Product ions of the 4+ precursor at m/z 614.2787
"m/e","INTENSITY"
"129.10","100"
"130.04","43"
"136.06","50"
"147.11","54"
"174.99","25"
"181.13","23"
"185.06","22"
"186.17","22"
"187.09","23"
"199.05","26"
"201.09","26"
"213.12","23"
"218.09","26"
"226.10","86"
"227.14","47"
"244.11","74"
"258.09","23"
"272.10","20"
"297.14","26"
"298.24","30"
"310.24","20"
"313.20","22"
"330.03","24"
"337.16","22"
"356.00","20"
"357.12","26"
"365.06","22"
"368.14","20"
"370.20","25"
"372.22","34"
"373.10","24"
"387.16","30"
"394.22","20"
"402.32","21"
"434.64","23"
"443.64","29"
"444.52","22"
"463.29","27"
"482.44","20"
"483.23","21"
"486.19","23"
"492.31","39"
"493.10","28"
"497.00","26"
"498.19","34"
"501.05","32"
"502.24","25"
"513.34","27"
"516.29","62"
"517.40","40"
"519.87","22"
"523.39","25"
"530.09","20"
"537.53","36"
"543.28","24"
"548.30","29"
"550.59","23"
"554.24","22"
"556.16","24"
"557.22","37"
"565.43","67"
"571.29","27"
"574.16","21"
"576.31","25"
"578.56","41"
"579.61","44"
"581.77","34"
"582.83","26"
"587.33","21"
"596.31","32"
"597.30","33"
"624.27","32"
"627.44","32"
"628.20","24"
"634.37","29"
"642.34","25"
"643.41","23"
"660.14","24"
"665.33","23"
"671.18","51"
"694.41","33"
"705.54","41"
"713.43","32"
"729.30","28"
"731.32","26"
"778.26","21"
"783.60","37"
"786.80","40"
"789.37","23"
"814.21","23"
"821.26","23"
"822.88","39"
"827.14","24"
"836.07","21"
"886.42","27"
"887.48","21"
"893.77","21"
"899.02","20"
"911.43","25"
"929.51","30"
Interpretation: ESEPQAAADATEVKES(+79.97)TEEKPK
Estimated probability: 0.85
Other contenders: ESEPQAAADATEVKEST(+79.97)EEKPK, 0.10
Calculated mass: 2453.0847 Da
Precursor mass error: +0.4 ppm
Protein match: Brain acid soluble protein 1 (Basp1, Q91XV3)
Position in protein: 39-60
Organism: Mus musculus
Precursor neutral mass: 2453.086 Da
Order taken from the database: E1-Q5, D9-S16, T17-E18
Ion assignments, taking the likeliest candidate: 147.11: y1 | 244.11: y2 | 372.22: y3 | 501.05: y4 | 731.32: y6 | 836.07: y14^2 | 571.29: b5 | 642.34: b6 | 713.43: b7 | 129.10: y1-18 | 226.10: y2-18 | 929.51: y8-98 | 199.05: b2-18

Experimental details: The material is from Mus musculus. For these measurements the instrument was Orbitrap Fusion Lumos. The fragment scans are low resolution (about ±0.5 m/z).